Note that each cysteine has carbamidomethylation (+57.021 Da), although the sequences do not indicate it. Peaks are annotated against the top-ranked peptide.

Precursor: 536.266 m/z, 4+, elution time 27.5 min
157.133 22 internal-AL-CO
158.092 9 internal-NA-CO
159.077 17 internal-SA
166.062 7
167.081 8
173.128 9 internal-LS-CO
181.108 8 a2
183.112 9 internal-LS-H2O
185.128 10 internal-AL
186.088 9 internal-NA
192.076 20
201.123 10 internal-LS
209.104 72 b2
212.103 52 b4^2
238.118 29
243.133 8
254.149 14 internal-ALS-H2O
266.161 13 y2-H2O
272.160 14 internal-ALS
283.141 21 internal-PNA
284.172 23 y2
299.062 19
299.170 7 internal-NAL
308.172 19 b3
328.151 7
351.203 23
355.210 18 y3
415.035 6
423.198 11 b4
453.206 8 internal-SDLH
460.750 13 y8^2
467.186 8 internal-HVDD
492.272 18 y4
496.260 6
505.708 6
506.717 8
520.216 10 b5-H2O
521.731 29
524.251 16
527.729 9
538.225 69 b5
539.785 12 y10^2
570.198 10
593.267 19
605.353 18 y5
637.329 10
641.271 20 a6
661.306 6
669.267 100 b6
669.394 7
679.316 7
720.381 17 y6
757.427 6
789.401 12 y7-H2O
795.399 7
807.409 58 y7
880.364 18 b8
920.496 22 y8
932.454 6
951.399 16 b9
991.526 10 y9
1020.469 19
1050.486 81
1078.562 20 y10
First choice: AHVDDMPNALSALSDLHAHK
Reliability: 99%
PTMs: none; Molecular formula: C91H144N28O30S; Monoisotopic mass: 2141.0324 Da; Cleavages seen: 16 of 19; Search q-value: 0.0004; Specificity: one end was not made by the enzyme; Order not shown by the fragments: A1-H2, P7-N8, H19-K20

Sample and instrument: Proteins were proteolysed with trypsin. The mass spectrometer used was Q Exactive HF, with HCD as the fragmentation method.